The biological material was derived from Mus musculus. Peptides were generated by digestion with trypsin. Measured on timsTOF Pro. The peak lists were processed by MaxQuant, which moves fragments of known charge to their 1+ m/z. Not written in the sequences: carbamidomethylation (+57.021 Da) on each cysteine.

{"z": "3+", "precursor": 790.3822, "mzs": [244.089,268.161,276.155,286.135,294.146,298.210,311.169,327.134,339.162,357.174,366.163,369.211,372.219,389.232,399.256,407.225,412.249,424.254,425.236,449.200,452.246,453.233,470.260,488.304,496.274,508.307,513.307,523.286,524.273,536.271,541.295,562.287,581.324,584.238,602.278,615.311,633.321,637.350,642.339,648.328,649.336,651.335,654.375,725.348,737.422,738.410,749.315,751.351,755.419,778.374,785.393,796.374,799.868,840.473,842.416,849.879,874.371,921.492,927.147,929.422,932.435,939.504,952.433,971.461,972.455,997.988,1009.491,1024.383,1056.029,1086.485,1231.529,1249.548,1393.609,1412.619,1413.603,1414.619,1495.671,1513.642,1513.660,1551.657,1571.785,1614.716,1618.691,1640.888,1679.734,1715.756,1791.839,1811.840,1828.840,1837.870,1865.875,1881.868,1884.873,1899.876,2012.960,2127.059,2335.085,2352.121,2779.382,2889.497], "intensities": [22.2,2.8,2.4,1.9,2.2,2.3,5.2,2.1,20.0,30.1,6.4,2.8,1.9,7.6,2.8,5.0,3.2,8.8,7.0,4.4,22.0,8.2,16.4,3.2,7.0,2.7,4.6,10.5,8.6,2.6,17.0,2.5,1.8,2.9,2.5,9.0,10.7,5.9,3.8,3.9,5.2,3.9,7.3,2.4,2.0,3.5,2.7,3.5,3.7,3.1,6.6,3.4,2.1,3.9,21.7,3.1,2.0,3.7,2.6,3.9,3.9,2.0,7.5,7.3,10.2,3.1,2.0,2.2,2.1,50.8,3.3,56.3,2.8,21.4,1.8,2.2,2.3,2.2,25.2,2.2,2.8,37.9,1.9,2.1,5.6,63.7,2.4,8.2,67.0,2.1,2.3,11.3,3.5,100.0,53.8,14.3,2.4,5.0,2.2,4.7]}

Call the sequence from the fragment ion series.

Charge 3+ and m/z 790.3822 put the neutral mass of the precursor at 2368.125 Da.

y series read C-terminus first; origin at water plus a proton (19.018):
y2 276.155: +257.137 = a gap, perhaps E + K, or R + T
y3 389.232: +113.077 = L/I
y4 488.304: +99.072 = V
y5 648.328: +160.024 = C(+57.02)
y6 785.393: +137.065 = H
y7 842.416: +57.023 = G
y8 971.461: +129.045 = E
y9 1086.485: +115.024 = a mass that would fit D
y10 1249.548: +163.063 = Y
y11 1412.619: +163.071 = Y
y12 1513.660: +101.041 = T
y13 1614.716: +101.056 = T
y14 1715.756: +101.040 = T
y15 1828.840: +113.084 = L/I
y16 1899.876: +71.036 = A
y17 2012.960: +113.084 = L/I
From: last y ion; to: whole peptide (MH+); difference: 356.17 = a gap, left open

b ions, from the N-terminus, starting at a proton (1.007):
b2 244.089: +243.082 = a gap, perhaps D + Q, or E + N, or G + W
b3 357.174: +113.085 = L/I
b4 470.260: +113.086 = L/I
b5 541.295: +71.035 = A
b6 654.375: +113.080 = L/I
b7 755.419: +101.044 = T

Reading, N- to C-terminus: {243.082}LLALTTTYY{115.024}EGHCVL{257.137} (unresolved stretches are given as masses). Mass does not tell L from I, so L stands for either.

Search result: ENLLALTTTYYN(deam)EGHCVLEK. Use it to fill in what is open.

- EN: calculated 243.086, observed 243.082
- N(deam): calculated 115.027, observed 115.024
- EK: calculated 257.138, observed 257.137
Its calculated mass is 2368.126 Da, and the precursor gives 2368.125.

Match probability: 0.98
Ions assigned: 276.16 y_2, 389.23 y_3, 488.30 y_4, 648.33 y_5, 785.39 y_6, 842.42 y_7, 971.46 y_8, 1086.49 y_9, 1249.55 y_10, 1412.62 y_11, 1513.66 y_12, 1614.72 y_13, 1715.76 y_14, 1828.84 y_15, 1899.88 y_16, 2012.96 y_17, 244.09 b_2, 357.17 b_3, 470.26 b_4, 541.30 b_5, 654.38 b_6, 755.42 b_7, 1231.53 y_10-H2O, 849.88 y_14-NH3++, 997.99 y_17-H2O++, 339.16 b_3-H2O, 452.25 b_4-H2O, 453.23 b_4-NH3, 523.29 b_5-H2O, 524.27 b_5-NH3, 637.35 b_6-NH3, 737.42 b_7-H2O, 738.41 b_7-NH3, 939.50 b_9-H2O, 298.21 internal-LLA, 327.13 internal-YY, 366.16 internal-TTY, 399.26 internal-LALT